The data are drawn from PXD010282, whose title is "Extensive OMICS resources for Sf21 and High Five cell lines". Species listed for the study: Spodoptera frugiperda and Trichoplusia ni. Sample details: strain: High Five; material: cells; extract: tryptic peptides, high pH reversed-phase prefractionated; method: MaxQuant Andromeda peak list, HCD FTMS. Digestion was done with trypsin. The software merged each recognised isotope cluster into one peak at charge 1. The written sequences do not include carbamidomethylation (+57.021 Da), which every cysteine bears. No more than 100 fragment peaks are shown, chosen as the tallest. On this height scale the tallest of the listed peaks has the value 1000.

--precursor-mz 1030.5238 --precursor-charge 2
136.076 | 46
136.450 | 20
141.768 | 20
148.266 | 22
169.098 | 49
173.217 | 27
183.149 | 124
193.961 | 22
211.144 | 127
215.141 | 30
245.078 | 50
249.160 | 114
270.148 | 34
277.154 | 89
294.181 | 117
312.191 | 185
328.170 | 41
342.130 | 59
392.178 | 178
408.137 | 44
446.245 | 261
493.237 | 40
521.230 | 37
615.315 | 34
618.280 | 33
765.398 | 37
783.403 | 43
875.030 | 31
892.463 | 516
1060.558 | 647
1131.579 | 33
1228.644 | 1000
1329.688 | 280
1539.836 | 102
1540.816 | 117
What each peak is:
y4 446.245
y8 892.463
y10 1060.558
y11 1131.579
y12 1228.644
y13 1329.688
y15 1539.836
b2 277.154
b3 392.178
b4 521.230
b5 618.280
a2 249.160
int PA 169.098
int PI-CO 183.149
int PI 211.144
int IT 215.141
int DE 245.078
int TPA 270.148
int PIT-H2O 294.181
int PIT 312.191
int DEP 342.130
int PAPFTT 615.315
imm Y 136.076
Sequence: LYDEPITPAPAPFTTPAMK
Posterior probability: 0.99
PTMs: none | Molecular formula: C96H146N20O28S | Theoretical neutral mass: 2059.0336 Da | Precursor error: -0.3 ppm | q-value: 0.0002 | Protein match: Uncharacterized protein LOC113499321 (LOC113499321, A0A7E5W5P8) | Species: Trichoplusia ni | Neutral mass: 2059.033 Da | Order not fixed by the main ion series: L1-Y2, P10-A11, P12-T15, P16-K19